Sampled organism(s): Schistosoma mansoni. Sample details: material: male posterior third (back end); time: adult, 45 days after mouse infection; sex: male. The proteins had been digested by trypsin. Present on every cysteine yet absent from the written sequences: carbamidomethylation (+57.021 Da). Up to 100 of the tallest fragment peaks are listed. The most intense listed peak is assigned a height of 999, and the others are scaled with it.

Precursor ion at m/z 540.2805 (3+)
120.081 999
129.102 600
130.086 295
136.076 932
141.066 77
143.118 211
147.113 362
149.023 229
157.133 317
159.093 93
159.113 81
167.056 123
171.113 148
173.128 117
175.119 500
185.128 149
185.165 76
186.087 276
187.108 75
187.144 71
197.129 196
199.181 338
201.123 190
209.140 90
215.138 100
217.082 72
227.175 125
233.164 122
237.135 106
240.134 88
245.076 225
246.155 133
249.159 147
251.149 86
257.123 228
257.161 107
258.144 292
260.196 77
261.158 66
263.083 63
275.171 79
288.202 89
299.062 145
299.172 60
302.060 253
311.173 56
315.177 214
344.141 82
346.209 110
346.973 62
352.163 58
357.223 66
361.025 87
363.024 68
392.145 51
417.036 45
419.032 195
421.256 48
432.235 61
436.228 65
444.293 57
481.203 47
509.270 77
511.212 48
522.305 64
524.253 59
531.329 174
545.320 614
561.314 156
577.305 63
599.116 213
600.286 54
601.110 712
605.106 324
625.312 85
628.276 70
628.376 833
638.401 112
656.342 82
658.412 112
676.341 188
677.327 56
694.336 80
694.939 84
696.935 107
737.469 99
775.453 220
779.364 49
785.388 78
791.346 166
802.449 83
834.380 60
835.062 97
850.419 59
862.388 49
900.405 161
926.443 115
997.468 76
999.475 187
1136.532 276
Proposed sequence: LANAIHVDEFYAQK
Reliability: very strong
Elemental formula: C74H111N19O22 | Calculated mass: 1617.8151 Da | Precursor error: +2.8 ppm | Explained intensity: 34% | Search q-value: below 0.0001 | From protein: Calcium uniporter protein (A0A3Q0KH70) | Neutral mass: 1617.820 Da | Order not shown by the fragments: L1-A2
Peak labels: 120.081 [imm F]; 136.076 [imm Y]; 129.102 [y1-H2O]; 147.113 [y1]; 157.133 [a2]; 130.086 [y1-NH3]; 258.144 [y2-NH3]; 1136.532 [y9]; 257.123 [int. ANA]; 999.475 [y8]; 900.405 [y7]; 185.128 [b2]; 346.209 [y3]; 257.161 [y2-H2O]; 625.312 [y10^2+]; 656.342 [y5]; 275.171 [y2]; 785.388 [y6]; 509.270 [y4]; 436.228 [int. NAIH]; 299.172 [b3]; 352.163 [int. HVD]; 392.145 [int. DEF]; 421.256 [int. AIHV]; 481.203 [int. HVDE]